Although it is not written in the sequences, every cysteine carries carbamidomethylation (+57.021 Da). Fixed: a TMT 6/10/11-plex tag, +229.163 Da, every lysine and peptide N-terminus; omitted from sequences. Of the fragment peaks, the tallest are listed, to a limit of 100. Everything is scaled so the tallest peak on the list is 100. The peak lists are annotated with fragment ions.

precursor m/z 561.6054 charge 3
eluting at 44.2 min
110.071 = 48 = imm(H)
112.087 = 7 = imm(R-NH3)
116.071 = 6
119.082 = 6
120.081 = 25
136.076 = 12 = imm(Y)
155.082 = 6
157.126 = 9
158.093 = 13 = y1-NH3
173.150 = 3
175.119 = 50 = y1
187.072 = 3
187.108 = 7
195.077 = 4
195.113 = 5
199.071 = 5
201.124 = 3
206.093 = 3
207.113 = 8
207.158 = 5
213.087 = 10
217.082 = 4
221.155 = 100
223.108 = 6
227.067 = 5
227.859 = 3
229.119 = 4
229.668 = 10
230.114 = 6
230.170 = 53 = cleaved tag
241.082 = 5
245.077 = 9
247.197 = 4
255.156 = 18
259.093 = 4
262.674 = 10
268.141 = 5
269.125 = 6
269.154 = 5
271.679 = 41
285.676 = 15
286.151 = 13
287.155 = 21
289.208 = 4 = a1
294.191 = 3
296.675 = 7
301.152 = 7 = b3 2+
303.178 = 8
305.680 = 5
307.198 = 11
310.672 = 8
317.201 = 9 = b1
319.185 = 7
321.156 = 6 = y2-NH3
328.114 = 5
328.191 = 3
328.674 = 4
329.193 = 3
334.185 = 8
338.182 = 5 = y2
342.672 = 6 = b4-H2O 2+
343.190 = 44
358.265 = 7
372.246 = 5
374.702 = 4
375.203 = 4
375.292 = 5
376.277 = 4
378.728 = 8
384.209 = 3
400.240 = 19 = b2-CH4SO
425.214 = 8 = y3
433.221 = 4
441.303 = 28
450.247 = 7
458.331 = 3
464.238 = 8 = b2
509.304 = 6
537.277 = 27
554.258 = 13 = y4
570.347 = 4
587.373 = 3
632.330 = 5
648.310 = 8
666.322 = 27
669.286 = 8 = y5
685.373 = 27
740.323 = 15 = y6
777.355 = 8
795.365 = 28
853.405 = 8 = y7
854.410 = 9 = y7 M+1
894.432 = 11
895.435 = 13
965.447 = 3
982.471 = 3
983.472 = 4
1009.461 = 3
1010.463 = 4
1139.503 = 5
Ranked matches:
1. SM(+15.99)HTQLADESYR	confident, 99%
Mods: oxidation on M2; Precursor mass error: +0.7 ppm; Intensity explained: 28%; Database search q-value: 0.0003; Protein: GM14617p (Mccc1, Q9V9T5); Organism: Drosophila melanogaster; Measured neutral mass: 1681.794 Da; Order not shown by the fragments: T4-Q5

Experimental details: Organism: Drosophila melanogaster. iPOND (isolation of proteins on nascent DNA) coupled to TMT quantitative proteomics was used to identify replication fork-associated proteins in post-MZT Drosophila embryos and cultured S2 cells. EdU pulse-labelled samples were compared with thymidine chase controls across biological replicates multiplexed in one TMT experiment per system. Protein digestion was performed with trypsin. Frag. method: HCD.